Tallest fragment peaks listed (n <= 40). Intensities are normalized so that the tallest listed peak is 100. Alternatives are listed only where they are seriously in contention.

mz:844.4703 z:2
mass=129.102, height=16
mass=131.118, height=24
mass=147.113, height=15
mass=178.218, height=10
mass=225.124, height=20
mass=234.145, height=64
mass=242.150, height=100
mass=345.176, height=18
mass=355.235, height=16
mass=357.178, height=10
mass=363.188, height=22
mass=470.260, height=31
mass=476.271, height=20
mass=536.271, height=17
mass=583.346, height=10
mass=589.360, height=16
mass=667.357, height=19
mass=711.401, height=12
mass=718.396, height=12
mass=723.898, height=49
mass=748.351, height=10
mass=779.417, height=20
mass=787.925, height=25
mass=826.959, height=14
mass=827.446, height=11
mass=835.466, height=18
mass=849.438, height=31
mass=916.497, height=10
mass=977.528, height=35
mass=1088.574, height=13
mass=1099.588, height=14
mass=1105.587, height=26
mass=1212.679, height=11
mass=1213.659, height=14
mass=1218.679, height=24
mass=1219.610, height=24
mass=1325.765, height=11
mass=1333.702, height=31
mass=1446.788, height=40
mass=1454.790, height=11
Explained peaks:
147.113,y1
234.145,y2
363.188,y3
476.271,y4
589.360,y5
718.396,y6
849.438,y7
977.528,y8
1105.587,y9
1218.679,y10
1333.702,y11
667.357,y11++
1446.788,y12
723.898,y12++
787.925,y13++
242.150,b2
355.235,b3
470.260,b4
583.346,b5
711.401,b6
1099.588,b9
1212.679,b10
1325.765,b11
1454.790,b12
129.102,y1-H2O
345.176,y3-H2O
1088.574,y9-NH3
779.417,y13-NH3++
225.124,b2-NH3
835.466,precursor-H2O++
357.178,internal QLD
ID: LQLDLQKMELLESK
Probability correct: 99%
Runners-up: -
Mods: none
Molecular formula: C74H130N18O24S
Theoretical neutral mass: 1686.9226 Da
Mass error: +2.0 ppm
Matched intensity: 85%
Bond coverage: 13 of 13
Neutral mass: 1686.926 Da

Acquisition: Sample conditions: run type: standard; material: synthetic tryptic peptide pool. Which instrument and fragmentation? Orbitrap Fusion ETD and HCD. Origin: chemical peptide synthesis.